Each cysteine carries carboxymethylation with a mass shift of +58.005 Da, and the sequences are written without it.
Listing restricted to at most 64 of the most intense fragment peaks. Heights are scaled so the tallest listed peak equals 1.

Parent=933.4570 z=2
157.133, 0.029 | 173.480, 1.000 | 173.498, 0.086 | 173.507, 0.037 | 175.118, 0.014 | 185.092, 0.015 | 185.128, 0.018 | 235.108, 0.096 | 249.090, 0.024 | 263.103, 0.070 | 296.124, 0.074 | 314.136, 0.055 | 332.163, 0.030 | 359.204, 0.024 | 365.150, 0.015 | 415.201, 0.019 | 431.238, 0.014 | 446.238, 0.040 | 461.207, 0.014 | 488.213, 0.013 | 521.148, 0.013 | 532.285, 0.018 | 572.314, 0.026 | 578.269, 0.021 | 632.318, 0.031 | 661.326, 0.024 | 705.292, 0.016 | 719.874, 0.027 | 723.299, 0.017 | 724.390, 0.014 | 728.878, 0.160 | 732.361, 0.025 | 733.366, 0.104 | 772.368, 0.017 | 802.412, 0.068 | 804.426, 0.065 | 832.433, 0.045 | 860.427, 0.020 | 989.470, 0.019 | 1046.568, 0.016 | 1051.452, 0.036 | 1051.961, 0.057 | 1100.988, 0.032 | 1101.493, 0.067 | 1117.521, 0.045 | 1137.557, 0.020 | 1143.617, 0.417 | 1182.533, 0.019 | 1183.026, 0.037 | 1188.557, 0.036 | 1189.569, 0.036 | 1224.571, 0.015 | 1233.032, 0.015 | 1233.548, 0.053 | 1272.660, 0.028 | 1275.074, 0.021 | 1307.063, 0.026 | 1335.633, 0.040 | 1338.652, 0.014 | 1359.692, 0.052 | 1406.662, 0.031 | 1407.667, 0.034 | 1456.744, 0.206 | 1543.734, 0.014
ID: DFFPSEPLTVTWSPSR
How sure: high, 99%
Could also be: none
Modified residues: none
Elemental formula: C87H124N20O26
Monoisotopic mass: 1864.8996 Da
Bond coverage: 12 of 15
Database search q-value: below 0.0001
Assignments:
- y1, 175.118
- a2, 235.108
- b2, 263.103
- int PSE-H2O, 296.124
- int PSE, 314.136
- int FPS, 332.163
- y3, 359.204
- y4, 446.238
- int FPSE, 461.207
- y10++, 572.314
- y5, 632.318
- b6-H2O, 705.292
- y13-H2O++, 719.874
- b6, 723.299
- y13++, 728.878
- y6, 733.366
- y14++, 802.412
- y7, 832.433
- y9, 1046.568
- y10, 1143.617
- y11, 1272.660
- y12, 1359.692
- y13, 1456.744

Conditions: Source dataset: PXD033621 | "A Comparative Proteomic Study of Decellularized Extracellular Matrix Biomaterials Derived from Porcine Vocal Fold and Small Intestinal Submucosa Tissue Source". The origin of the sample is Sus scrofa. Conditions of this sample: material: vocal fold; treatment: decellularized. Protein cleavage by trypsin. Acquisition was done on Orbitrap Fusion.